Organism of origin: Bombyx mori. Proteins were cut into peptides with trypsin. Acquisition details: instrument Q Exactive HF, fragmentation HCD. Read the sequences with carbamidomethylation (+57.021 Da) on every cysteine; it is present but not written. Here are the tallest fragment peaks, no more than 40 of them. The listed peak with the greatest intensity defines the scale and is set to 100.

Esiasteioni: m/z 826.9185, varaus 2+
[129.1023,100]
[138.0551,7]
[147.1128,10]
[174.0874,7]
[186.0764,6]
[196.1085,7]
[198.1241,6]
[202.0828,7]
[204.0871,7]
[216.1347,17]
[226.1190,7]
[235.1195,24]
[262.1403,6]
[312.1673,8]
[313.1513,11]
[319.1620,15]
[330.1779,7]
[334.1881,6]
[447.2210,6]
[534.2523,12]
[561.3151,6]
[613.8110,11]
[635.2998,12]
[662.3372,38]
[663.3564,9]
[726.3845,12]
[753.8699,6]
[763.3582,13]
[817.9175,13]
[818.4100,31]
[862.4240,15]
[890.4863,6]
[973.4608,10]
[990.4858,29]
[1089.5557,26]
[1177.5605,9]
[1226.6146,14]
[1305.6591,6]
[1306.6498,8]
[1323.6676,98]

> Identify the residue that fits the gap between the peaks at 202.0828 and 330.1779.
The observed gap, 128.0951, agrees with the residue mass of lysine (K), 128.0950.

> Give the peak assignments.
* 147.1128 = y1
* 262.1403 = y2
* 319.1620 = y3
* 447.2210 = y4
* 534.2523 = y5
* 635.2998 = y6
* 763.3582 = y7
* 862.4240 = y8
* 990.4858 = y9
* 1089.5557 = y10
* 1226.6146 = y11
* 613.8110 = y11^2+
* 1323.6676 = y12
* 662.3372 = y12^2+
* 726.3845 = y13^2+
* 202.0828 = b2
* 330.1779 = b3
* 663.3564 = b6
* 890.4863 = b8
* 753.8699 = b14^2+
* 129.1023 = y1-18
* 973.4608 = y9-17
* 1305.6591 = y12-18
* 1306.6498 = y12-17
* 312.1673 = b3-18
* 313.1513 = b3-17
* 174.0874 = a2
* 817.9175 = precursor-18^2+
* 818.4100 = precursor-17^2+
* 198.1241 = internal SK-18
* 216.1347 = internal SK
* 235.1195 = internal PH
* 334.1881 = internal PHV
* 561.3151 = internal PHVQV

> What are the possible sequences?
NSKPHVQVQTSQGDK
Confidence: 99%
Runners-up: none found